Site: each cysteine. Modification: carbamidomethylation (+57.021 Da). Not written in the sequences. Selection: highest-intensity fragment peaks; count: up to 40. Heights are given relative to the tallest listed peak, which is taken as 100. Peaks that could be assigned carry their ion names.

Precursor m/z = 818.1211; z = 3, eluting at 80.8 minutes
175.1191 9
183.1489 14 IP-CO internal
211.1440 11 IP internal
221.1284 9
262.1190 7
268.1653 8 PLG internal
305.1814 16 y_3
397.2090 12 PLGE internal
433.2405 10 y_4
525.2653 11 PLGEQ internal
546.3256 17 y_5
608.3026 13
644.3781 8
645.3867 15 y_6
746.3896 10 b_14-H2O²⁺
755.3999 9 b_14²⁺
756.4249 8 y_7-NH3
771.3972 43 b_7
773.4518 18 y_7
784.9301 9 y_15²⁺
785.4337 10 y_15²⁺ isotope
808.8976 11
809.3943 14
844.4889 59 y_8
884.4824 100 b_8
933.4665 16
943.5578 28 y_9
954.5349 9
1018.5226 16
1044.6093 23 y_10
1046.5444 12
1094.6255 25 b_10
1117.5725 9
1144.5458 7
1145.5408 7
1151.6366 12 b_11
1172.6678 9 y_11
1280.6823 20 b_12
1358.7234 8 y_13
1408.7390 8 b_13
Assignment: VALRTDDIPLGEQTVAQVLQSAK (0.99)
Calculated mass: 2451.3333 Da
Error: +3.3 ppm
Explained intensity: 77%
Backbone bonds with an ion: 13 of 22
Source protein: Coatomer subunit zeta (100115298, A0A7M7GE57)
Position in protein: 155-177
Organism: Nasonia vitripennis
Neutral mass: 2451.341 Da
Residues whose order the peaks leave open: V1-D7, P9-L10, S21-K23

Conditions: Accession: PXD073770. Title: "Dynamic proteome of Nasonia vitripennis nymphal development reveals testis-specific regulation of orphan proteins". The sample derives from Nasonia vitripennis. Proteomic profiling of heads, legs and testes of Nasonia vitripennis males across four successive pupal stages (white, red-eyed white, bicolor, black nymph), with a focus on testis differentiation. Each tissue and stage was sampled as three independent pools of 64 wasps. Digestion of the proteins employed trypsin. Note that the instrument was Q Exactive HF.